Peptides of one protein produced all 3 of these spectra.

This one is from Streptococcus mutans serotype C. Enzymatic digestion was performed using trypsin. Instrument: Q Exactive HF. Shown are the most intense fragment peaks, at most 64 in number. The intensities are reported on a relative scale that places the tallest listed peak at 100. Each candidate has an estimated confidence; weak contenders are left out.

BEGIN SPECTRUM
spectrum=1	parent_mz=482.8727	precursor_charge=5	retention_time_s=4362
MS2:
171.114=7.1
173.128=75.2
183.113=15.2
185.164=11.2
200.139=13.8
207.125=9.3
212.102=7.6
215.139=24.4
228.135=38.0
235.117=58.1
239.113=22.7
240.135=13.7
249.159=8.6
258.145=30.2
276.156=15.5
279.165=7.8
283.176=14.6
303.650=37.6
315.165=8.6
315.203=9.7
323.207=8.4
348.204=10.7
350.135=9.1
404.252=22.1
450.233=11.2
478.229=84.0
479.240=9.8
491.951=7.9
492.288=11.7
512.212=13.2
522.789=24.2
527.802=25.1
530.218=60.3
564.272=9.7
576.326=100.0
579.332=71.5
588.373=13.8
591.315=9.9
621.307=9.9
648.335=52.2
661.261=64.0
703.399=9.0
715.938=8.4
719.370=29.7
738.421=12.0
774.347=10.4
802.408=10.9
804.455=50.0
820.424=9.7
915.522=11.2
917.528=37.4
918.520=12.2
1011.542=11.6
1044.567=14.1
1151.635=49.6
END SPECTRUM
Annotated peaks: 276.156: y2 +EK, 404.252: y3 +K, 588.373: y5 +AL, 703.399: y6 +D, 804.455: y7 +T, 917.528: y8 +I, 527.802: y9²⁺ +H, 1151.635: y10 +P, 576.326: y10²⁺, 315.165: b3 +KGE, 478.229: b4 +Y, 591.315: b5 +L, 648.335: b6 +G, 719.370: b7 +A, 820.424: b8 +T, 258.145: y2-H2O, 802.408: b8-H2O, 450.233: a4, 171.114: LG internal, 200.139: VQ-CO internal, 207.125: PH-CO internal, 215.139: IT internal, 228.135: VQ internal, 235.117: PH internal, 348.204: IPH internal, 350.135: GEY internal
Suggested sequence: KGEYLGATVQVIPHITDALKEK - 0.99

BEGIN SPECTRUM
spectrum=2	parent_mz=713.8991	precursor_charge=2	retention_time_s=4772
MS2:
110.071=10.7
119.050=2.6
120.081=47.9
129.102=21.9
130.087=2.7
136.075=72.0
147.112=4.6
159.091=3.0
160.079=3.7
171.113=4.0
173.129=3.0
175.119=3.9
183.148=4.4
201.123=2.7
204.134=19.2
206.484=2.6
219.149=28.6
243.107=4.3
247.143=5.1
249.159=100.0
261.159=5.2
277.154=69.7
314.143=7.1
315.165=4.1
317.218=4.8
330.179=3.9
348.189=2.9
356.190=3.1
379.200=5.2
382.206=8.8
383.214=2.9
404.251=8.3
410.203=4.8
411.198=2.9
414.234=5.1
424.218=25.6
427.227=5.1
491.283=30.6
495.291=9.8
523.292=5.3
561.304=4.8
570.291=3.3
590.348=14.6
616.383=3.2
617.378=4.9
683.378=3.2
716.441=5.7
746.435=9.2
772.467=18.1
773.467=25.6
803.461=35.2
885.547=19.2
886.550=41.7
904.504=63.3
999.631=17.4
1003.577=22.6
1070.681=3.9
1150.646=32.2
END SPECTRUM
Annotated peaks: 147.112: y1 +K, 204.134: y2 +G, 317.218: y3 +I, 404.251: y4 +S, 491.283: y5 +S, 590.348: y6 +V, 746.435: y8 +GV, 803.461: y9 +G, 904.504: y10 +T, 1003.577: y11 +V, 1150.646: y12 +F, 277.154: b2 +YI, 424.218: b3 +F, 523.292: b4 +V, 129.102: y1-H2O, 130.087: y1-NH3, 249.159: a2, 171.113: IG internal, 173.129: VT-CO internal, 201.123: VT internal, 219.149: FV-CO internal, 247.143: FV internal, 261.159: IF internal, 315.165: VTGG internal, 330.179: FVT-H2O internal, 348.189: FVT internal, 120.081: immonium F, 136.075: immonium Y
Suggested sequence: YIFVTGGVVSSIGK - 0.99

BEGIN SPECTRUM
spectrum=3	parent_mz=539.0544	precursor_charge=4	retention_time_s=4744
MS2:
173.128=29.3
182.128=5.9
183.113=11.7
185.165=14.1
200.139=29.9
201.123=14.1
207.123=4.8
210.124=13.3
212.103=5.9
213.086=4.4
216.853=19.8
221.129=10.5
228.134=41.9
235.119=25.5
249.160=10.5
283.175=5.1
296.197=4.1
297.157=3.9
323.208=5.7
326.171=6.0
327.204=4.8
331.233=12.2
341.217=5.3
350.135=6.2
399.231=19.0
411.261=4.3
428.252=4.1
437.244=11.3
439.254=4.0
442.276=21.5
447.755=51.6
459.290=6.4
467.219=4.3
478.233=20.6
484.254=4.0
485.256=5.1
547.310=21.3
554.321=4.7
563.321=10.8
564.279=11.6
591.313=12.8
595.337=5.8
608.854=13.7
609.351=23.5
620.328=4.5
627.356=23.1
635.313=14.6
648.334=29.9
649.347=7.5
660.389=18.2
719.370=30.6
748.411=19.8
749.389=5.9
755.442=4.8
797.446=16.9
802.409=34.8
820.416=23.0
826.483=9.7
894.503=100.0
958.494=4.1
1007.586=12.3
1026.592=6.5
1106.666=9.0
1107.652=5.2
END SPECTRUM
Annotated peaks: 331.233: y3 +ALK, 547.310: y5 +TD, 660.389: y6 +I, 797.446: y7 +H, 399.231: y7²⁺, 894.503: y8 +P, 447.755: y8²⁺, 1007.586: y9 +I, 1106.666: y10 +V, 478.233: b4, 591.313: b5 +L, 648.334: b6 +G, 719.370: b7 +A, 820.416: b8 +T, 428.252: y4-H2O, 608.854: y11-H2O²⁺, 609.351: y11-NH3²⁺, 297.157: b3-H2O, 802.409: b8-H2O, 563.321: a5, 173.128: TV-CO internal, 183.113: TV-H2O internal, 200.139: VQ-CO internal, 201.123: TV internal, 207.123: PH-CO internal, 228.134: VQ internal, 235.119: PH internal, 327.204: VQV internal, 341.217: QVI internal, 350.135: GEY internal, 564.279: PHITD internal, 635.313: PHITDA internal
Suggested sequence: KGEYLGATVQVIPHITDALK - 0.99

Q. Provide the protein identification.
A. CTP synthase (pyrG, Q8DWG1).

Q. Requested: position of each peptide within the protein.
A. YIFVTGGVVSSIGK (4-17), KGEYLGATVQVIPHITDALK (104-123), KGEYLGATVQVIPHITDALKEK (104-125).

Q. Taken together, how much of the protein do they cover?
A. covered=36; length=536 residues; coverage=7%